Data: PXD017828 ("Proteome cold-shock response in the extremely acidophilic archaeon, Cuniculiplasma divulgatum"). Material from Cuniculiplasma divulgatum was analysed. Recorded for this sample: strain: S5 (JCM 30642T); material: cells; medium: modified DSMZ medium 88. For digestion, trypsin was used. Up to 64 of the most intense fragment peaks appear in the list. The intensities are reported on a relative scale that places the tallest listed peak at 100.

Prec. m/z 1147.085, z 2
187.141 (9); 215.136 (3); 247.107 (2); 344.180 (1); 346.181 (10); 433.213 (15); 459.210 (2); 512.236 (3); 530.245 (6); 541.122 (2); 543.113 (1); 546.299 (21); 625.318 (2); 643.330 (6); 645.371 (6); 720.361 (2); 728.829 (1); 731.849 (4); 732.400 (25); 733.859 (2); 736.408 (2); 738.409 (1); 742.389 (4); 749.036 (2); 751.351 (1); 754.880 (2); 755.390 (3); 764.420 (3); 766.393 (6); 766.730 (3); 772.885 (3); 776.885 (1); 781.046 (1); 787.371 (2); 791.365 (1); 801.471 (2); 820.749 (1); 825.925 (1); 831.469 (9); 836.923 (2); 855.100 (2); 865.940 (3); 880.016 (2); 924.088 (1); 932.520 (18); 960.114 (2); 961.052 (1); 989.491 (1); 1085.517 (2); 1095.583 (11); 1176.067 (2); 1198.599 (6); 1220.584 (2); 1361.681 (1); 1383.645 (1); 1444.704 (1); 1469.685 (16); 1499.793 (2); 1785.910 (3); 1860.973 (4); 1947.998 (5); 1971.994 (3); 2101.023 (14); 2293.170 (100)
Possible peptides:
  TIEDAIVNNDLYTVSVLSGNR, 99%
Modified residues: none; Molecular formula: C98H161N27O36; Theoretical neutral mass: 2292.1598 Da; Explained intensity: 76%; Backbone bonds with an ion: 15 of 20; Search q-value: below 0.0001
Peaks accounted for: 187.141 is a2, 215.136 is b2, 344.180 is b3, 346.181 is y3, 433.213 is y4, 459.210 is b4, 512.236 is b5-H2O, 530.245 is b5, 546.299 is y5, 625.318 is b6-H2O, 643.330 is b6, 645.371 is y6, 732.400 is y7, 742.389 is b7, 825.925 is y15 2+, 831.469 is y8, 932.520 is y9, 1085.517 is b10, 1095.583 is y10, 1198.599 is b11, 1361.681 is b12, 1444.704 is b13-H2O, 1860.973 is b17, 1947.998 is b18, 2101.023 is b20-H2O, 2293.170 is prec